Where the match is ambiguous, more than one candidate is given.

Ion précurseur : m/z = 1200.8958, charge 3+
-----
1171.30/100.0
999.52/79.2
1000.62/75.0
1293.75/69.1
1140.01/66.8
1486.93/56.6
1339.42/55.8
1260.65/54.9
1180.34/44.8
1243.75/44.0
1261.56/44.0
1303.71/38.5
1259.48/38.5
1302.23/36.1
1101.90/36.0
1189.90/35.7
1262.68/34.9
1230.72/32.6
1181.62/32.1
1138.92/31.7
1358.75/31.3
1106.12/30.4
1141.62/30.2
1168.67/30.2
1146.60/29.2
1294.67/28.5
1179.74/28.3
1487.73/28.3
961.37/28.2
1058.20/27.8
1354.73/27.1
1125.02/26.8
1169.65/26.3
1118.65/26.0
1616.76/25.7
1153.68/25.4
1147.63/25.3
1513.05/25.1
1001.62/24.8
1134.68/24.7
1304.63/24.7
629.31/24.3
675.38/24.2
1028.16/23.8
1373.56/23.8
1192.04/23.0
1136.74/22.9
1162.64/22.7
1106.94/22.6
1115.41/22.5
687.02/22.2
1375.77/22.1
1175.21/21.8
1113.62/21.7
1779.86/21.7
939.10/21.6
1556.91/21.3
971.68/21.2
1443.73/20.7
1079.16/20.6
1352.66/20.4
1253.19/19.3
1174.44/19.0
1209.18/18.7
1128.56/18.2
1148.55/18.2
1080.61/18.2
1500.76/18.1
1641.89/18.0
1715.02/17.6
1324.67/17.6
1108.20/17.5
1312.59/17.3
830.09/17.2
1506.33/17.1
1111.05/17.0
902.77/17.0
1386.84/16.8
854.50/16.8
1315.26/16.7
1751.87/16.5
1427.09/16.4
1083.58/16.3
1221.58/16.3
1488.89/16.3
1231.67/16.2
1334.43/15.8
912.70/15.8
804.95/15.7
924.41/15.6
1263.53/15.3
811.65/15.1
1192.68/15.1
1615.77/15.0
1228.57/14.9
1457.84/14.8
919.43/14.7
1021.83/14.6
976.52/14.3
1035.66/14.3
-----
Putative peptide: ADAQQNKFNKDQQSAFYEILN[Deamidated]M[Oxidation]PNLNEEQR
Match confidence: 20%
Close rivals: ADAQQN[Deamidated]KFNKDQQSAFYEILNM[Oxidation]PNLNEEQR, probability 15%; ADAQ[Deamidated]QNKFNKDQQSAFYEILNM[Oxidation]PNLNEEQR, probability 10%; ADAQQ[Deamidated]NKFNKDQQSAFYEILNM[Oxidation]PNLNEEQR, probability 10%; none of these, probability 45%
Neutral mass: 3599.666 Da
Labelled peaks, taking the likeliest candidate: 675.38 -> y5, 1146.60 -> y9, 1616.76 -> y13, 1779.86 -> y14, 1171.30 -> y19²⁺, 1138.92 -> y28³⁺, 1260.65 -> b11, 999.52 -> y8 or y16²⁺, 1128.56 -> y9-H2O or b10-NH3, 1228.57 -> y20²⁺ or b21²⁺, 1147.63 -> y9 iso1

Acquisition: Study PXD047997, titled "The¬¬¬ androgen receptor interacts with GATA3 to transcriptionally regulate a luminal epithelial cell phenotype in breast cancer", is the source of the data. Sample species: Homo sapiens. Sample details: material: breast cancer cell line chromatin; extract: chromatin immunoprecipitation (RIME). The proteins had been digested by trypsin. Fragmentation by CID; spectra measured on LTQ Orbitrap Velos. Fragment m/z values are accurate only to about 0.5.